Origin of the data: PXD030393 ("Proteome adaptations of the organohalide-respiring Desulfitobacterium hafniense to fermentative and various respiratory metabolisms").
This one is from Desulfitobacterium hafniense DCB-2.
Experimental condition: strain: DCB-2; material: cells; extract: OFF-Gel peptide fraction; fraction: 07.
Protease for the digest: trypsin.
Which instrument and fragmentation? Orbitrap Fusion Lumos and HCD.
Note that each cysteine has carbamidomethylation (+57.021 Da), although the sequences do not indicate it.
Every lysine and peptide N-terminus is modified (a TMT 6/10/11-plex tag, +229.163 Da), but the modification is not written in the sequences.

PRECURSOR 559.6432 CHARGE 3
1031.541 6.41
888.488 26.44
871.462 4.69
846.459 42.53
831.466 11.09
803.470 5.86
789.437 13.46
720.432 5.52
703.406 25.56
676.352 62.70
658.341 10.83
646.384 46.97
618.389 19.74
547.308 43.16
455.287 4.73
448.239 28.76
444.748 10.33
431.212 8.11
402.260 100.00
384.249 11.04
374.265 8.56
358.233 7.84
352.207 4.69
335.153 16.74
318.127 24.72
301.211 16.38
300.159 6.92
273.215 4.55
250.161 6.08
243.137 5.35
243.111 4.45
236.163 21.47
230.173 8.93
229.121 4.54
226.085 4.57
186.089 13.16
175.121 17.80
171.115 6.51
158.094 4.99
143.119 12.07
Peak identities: y1 +R (175.12); y2 +C (335.15); y3 +I (448.24); y4 +V (547.31); y5 +E (676.35); y6 +L (789.44); y7 +G (846.46); y9 +GQ (1031.54); b1 +A (301.21); b2 +T (402.26); b4 +PF (646.38); b5 +G (703.41); b6 +Q (831.47); b7 +G (888.49); y1-NH3 (158.09); y2-NH3 (318.13); y3-NH3 (431.21); y5-H2O (658.34); b2-H2O (384.25); b7-NH3 (871.46); a1 (273.22); a2 (374.27); a4 (618.39); a6 (803.47); internal-GL-CO (143.12); internal-GL (171.12); internal-GQ (186.09); internal-EV (229.12); internal-GQG (243.11); internal-LE (243.14); internal-GLE (300.16); whole tag (230.17)
Possible identities:
1) ATPFGQGLEVICR, probability 99%
Modifications: only the fixed ones; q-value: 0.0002; From protein: phosphoribosylaminoimidazolesuccinocarboxamide synthase (Dhaf_0799, B8FWX6); Protein positions: 88-100; Taxon: Desulfitobacterium hafniense; Measured neutral mass: 1675.908 Da